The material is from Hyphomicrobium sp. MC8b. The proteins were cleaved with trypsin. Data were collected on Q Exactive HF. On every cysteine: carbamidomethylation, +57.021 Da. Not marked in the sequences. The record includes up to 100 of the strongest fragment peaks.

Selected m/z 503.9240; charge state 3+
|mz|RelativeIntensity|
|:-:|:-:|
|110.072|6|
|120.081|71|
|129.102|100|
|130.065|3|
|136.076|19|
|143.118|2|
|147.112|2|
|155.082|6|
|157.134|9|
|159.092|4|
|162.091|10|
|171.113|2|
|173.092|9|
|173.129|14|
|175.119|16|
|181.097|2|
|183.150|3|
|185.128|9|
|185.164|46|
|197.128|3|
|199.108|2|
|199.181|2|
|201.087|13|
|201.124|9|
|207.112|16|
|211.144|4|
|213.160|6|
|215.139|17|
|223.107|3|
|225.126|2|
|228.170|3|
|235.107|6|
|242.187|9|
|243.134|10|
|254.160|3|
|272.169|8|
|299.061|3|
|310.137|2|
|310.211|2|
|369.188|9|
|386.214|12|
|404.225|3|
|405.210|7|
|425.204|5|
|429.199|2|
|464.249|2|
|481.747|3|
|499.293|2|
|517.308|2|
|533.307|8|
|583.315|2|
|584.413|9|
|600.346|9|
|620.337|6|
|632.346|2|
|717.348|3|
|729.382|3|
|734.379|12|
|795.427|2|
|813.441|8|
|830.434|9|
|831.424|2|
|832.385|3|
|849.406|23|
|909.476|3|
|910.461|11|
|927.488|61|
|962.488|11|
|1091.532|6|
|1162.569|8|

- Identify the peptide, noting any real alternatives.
  * FSIAEIDNSKTER: 99%

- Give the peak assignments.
  120.081 is Imm-F, 175.119 is y1, 207.112 is a2, 235.107 is b2, 405.210 is y3, 425.204 is y7++, 429.199 is int(AEID), 481.747 is y8++, 533.307 is y4, 620.337 is y5, 717.348 is y6-NH3, 734.379 is y6, 832.385 is y7-NH3, 849.406 is y7, 962.488 is y8, 1091.532 is y9, 1162.569 is y10

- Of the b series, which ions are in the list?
  b2.